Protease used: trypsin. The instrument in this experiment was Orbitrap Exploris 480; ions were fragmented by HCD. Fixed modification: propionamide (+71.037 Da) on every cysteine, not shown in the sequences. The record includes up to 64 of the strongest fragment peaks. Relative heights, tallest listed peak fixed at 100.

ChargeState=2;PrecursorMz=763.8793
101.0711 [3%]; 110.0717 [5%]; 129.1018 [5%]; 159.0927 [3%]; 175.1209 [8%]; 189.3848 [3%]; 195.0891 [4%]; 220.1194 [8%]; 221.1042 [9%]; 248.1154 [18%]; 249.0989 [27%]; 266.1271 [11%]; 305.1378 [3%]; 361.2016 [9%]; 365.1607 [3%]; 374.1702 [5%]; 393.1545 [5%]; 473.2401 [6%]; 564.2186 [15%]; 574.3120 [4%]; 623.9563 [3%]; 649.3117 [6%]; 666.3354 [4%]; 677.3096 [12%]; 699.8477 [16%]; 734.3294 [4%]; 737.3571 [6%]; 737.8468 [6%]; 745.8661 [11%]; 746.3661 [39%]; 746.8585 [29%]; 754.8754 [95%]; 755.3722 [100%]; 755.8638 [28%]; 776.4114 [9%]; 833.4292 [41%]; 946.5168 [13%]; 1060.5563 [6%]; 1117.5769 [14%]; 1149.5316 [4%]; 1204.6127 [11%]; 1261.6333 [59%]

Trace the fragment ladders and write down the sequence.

The neutral mass calculated from the precursor m/z 763.8793 and charge 2+ is 1525.744 Da.

y ladder from the C-terminus, baseline water + proton = 19.018:
y1 175.1209: +156.1031 = R
y2 361.2016: +186.0807 = W
y4 574.3120: +213.1104 = possibly G + R, or N + V (order not shown)
y6 776.4114: +202.0994 = perhaps T + T
y7 833.4292: +57.0178 = G
y8 946.5168: +113.0876 = L/I
y9 1060.5563: +114.0395 = N
y10 1117.5769: +57.0206 = G
y11 1204.6127: +87.0358 = S
y12 1261.6333: +57.0206 = G
Going from the last y ion to the whole peptide (MH+): 265.12 = possibly H + Q (order not shown)

The steps fix [265.12 Da]GSGNLG[202.0994 Da][213.1104 Da]WR, where a mass stands for residues that they leave open. I and L are not distinguished.

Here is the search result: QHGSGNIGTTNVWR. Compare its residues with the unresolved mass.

QH accounts for the 265.12 gap (calc. 265.117).
TT accounts for the 202.0994 gap (calc. 202.095).
NV accounts for the 213.1104 gap (calc. 213.111).
Its calculated mass is 1525.739 Da, and the precursor gives 1525.744.

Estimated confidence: 99%
Fragment matches:
a1	101.0711
immonium H	110.0717
immonium W	159.0927
y1	175.1209
int HG	195.0891
b2-H2O	248.1154
b2-NH3	249.0989
b2	266.1271
b3-H2O	305.1378
y2	361.2016
int GTTN	374.1702
b4-NH3	393.1545
b6-NH3	564.2186
y4	574.3120
b7-NH3	677.3096
y13 2+	699.8477
b8-NH3	734.3294
p-H2O 2+	754.8754
p-NH3 2+	755.3722
y6	776.4114
y7	833.4292
y8	946.5168
y9	1060.5563
y10	1117.5769
b12-NH3	1149.5316
y11	1204.6127
y12	1261.6333